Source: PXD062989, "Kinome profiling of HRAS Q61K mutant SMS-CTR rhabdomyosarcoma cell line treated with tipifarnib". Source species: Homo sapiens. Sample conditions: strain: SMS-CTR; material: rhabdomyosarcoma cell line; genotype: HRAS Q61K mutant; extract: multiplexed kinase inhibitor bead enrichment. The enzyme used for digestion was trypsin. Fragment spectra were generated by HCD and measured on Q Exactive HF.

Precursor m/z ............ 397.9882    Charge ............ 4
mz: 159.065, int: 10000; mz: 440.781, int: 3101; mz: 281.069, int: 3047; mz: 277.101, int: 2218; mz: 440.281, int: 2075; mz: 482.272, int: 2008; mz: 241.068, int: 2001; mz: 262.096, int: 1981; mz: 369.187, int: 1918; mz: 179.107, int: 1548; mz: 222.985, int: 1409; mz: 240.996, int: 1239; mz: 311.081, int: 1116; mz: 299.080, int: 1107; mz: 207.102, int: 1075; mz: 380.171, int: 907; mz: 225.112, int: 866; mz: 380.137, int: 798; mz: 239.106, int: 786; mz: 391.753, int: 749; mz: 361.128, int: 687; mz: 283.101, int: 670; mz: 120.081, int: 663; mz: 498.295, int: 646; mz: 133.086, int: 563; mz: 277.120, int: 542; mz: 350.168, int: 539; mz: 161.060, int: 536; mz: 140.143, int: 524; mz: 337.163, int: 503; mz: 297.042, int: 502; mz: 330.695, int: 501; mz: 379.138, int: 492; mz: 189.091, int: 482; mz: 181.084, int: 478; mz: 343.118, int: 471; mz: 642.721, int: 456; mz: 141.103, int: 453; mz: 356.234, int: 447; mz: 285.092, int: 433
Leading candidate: RPDIIDPAILRPGR - 70%; or RPDLLDPALLRPGR - 10%; or RPDILDPALLRPGR - 5%; or RPDLIDPALLRPGR - 5%
These differ only by I and L, which have the same mass.
Measured neutral mass: 1587.924 Da
Labelled peaks, taking the likeliest candidate:
mz: 159.065, int: 10000 "?"; mz: 440.781, int: 3101 "?"; mz: 281.069, int: 3047 "?"; mz: 277.101, int: 2218 "?"; mz: 440.281, int: 2075 "y8++"; mz: 482.272, int: 2008 "b4+"; mz: 241.068, int: 2001 "?"; mz: 262.096, int: 1981 "?"; mz: 369.187, int: 1918 "b3+"; mz: 179.107, int: 1548 "?"; mz: 222.985, int: 1409 "?"; mz: 240.996, int: 1239 "?"; mz: 311.081, int: 1116 "?"; mz: 299.080, int: 1107 "?"; mz: 207.102, int: 1075 "?"; mz: 380.171, int: 907 "?"; mz: 225.112, int: 866 "?"; mz: 380.137, int: 798 "?"; mz: 239.106, int: 786 "?"; mz: 391.753, int: 749 "y7++"; mz: 361.128, int: 687 "?"; mz: 283.101, int: 670 "?"; mz: 120.081, int: 663 "?"; mz: 498.295, int: 646 "?"; mz: 133.086, int: 563 "?"; mz: 277.120, int: 542 "?"; mz: 350.168, int: 539 "?"; mz: 161.060, int: 536 "?"; mz: 140.143, int: 524 "?"; mz: 337.163, int: 503 "?"; mz: 297.042, int: 502 "?"; mz: 330.695, int: 501 "?"; mz: 379.138, int: 492 "?"; mz: 189.091, int: 482 "?"; mz: 181.084, int: 478 "?"; mz: 343.118, int: 471 "?"; mz: 642.721, int: 456 "?"; mz: 141.103, int: 453 "?"; mz: 356.234, int: 447 "y6++"; mz: 285.092, int: 433 "?"